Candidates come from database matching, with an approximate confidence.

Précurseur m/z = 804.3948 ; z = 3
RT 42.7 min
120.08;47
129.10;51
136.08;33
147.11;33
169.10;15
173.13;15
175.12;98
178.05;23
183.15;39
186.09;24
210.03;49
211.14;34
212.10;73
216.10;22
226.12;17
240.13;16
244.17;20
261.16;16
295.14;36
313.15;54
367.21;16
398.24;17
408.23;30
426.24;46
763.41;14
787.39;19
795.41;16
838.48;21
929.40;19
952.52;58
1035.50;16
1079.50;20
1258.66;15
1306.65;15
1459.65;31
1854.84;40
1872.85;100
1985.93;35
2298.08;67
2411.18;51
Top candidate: LPNTLSGGGGNVPAADNTLGTKYR with a calcium ion in place of two protons (+37.947 Da); the site is not settled
Confidence: 40%
Measured neutral mass: 2410.163 Da
Explained peaks:
175.12 y1+
838.48 y7+
952.52 y8+
1872.85 y19+
1985.93 y20+
2298.08 y23+
211.14 b2+
426.24 b4+
1459.65 b16+
1854.84 y19-H2O+
408.23 b4-H2O+
183.15 a2+
398.24 a4+
2411.18 precursor+
169.10 internal-PA
212.10 internal-PN
216.10 internal-NT
240.13 internal-PAA
295.14 internal-PNT-H2O
313.15 internal-PNT
136.08 Imm-Y

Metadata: Species of origin: Candidatus Methylomirabilis lanthanidiphila. The sample: material: enriched S-layer patches from bioreactor enrichment culture; medium: nitrite mineral medium with methane; extract: S-layer enrichment (SDS boiling, ultracentrifugation). Protease for the digest: trypsin. The peptides were measured on Q Exactive.